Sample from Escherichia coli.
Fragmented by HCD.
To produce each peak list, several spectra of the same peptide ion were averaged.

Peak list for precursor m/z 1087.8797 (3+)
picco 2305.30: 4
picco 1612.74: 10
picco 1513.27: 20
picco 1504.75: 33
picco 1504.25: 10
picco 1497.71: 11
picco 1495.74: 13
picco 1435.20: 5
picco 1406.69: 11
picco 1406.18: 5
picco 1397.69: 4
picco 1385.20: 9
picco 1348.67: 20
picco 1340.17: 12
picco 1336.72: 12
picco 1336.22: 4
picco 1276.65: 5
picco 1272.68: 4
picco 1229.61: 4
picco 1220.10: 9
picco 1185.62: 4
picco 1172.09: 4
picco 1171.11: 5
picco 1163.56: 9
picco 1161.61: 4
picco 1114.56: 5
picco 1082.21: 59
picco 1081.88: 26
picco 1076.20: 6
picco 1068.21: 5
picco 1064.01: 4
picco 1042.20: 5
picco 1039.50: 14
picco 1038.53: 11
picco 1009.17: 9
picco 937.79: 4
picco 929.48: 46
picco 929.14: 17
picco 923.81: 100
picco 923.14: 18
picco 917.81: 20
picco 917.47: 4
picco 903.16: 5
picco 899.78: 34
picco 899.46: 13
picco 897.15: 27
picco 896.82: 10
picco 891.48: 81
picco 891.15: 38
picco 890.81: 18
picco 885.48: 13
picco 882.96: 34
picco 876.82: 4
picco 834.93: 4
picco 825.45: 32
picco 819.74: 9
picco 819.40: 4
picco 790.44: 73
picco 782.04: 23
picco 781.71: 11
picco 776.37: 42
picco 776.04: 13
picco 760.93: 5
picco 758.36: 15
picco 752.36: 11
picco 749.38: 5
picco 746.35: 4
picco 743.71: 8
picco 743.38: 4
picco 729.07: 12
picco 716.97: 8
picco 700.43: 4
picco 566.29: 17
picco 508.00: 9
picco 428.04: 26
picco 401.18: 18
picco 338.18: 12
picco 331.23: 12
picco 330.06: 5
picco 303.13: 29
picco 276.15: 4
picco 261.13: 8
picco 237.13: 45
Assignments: y13 2+ = 760.93, y14 2+ +E = 825.45, y15 2+ +D = 882.96, y22 2+ = 1276.65, y24 2+ +GS = 1348.67, y25 2+ +N[Deamidated] = 1406.18, y27 3+ +TL = 1009.17, y28 3+ +V = 1042.20, b2 +HV = 237.13, b3 +T = 338.18, b5 +LN[Deamidated] = 566.29, b14 = 1497.71, b15 +D = 1612.74, y18-H2O 2+ = 1038.53, y24-NH3 2+ = 1340.17, y27-H2O 2+ = 1504.25, y27-NH3 2+ = 1504.75, p-H2O 3+ = 1081.88, p-NH3 3+ = 1082.21, int. DER = 401.18, y25 2+ isotope = 1406.69
First choice: HVTLN[Deamidated]GSEESIITDDERPFVAHRPSAVQR
Estimated confidence: 90%
Modified residues: deamidation on N5 | Elemental formula: C139H221N43O48 | Matched intensity: 29% | Backbone bonds with an ion: 9 of 28 | Stretches of unproven order: G6-S7, E8-D14, R17-R29